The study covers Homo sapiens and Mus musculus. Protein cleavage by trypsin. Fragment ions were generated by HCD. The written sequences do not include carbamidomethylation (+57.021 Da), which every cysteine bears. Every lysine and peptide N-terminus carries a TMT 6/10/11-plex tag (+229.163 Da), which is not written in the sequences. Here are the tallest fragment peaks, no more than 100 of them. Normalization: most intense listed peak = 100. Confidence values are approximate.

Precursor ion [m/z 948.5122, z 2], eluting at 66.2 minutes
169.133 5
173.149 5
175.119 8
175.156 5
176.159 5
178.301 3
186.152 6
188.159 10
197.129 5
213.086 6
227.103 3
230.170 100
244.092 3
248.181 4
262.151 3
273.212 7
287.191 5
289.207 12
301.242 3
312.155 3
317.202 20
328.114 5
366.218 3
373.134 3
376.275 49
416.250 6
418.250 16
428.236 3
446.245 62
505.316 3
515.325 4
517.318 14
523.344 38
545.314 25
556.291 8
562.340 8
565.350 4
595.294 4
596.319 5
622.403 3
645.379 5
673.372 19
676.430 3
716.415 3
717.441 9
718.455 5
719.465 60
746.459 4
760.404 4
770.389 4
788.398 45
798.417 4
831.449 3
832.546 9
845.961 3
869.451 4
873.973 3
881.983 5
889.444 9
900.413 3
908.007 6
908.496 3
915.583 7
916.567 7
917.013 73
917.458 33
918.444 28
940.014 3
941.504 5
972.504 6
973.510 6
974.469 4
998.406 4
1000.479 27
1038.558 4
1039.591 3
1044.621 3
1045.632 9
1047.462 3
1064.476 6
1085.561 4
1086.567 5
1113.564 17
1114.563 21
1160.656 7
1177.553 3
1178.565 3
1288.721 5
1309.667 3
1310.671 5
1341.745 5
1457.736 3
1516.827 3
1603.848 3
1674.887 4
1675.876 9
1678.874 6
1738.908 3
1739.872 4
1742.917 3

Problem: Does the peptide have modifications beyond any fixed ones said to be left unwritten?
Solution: Yes, the peptide bears oxidation on M7.

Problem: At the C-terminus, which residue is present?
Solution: K, that is, lysine.

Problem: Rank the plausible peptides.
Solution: SEVQDEM[+15.9949]LPVFK [near certain, 99%]

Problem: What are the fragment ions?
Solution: 169.133 [int. PV-CO], 197.129 [int. PV], 230.170 [cleaved tag], 244.092 [int. QD], 289.207 [a1], 317.202 [b1], 373.134 [int. QDE], 376.275 [y1], 418.250 [a2], 428.236 [b2-H2O], 446.245 [b2], 517.318 [a3], 523.344 [y2], 545.314 [b3], 645.379 [a4], 673.372 [b4], 719.465 [y4], 760.404 [a5], 770.389 [b5-H2O], 788.398 [b5], 832.546 [y5], 900.413 [b6-NH3], 915.583 [y6-CH4SO], 1000.479 [b7-CH4SO], 1044.621 [y7-CH4SO], 1064.476 [b7], 1113.564 [b8-CH4SO], 1114.563 [b8-CH4SO M+1], 1177.553 [b8], 1178.565 [b8 M+1]

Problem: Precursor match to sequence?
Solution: Expected m/z 948.5131; deviation -0.9 ppm.